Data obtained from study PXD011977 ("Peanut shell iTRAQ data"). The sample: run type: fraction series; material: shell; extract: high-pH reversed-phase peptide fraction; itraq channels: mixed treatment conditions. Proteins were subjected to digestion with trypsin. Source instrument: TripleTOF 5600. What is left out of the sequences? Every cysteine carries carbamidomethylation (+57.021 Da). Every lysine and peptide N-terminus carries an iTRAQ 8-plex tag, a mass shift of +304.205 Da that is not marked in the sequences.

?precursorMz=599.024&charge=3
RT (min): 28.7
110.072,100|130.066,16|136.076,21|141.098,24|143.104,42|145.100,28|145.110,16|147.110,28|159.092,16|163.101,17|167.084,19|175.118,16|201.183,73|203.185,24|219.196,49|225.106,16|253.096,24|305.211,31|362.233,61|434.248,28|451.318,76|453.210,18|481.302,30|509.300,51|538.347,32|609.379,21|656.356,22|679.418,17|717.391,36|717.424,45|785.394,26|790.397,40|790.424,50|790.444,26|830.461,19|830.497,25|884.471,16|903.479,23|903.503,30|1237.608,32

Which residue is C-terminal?
K, that is, lysine.

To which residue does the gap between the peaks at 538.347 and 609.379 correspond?
The spacing comes out at 71.032. That corresponds to alanine (A), residue mass 71.037.

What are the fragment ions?
305.211 intact tag | 434.248 b1 | 451.318 y1 | 538.347 y2 | 609.379 y3 | 790.424 b4 | 903.503 b5

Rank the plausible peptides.
EQIDLVALASK - firm, 99%

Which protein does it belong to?
TIP41-like protein (Ahy_B09g099986, A0A444XWF1), residues 159 to 169.

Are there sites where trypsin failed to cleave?
Zero missed sites.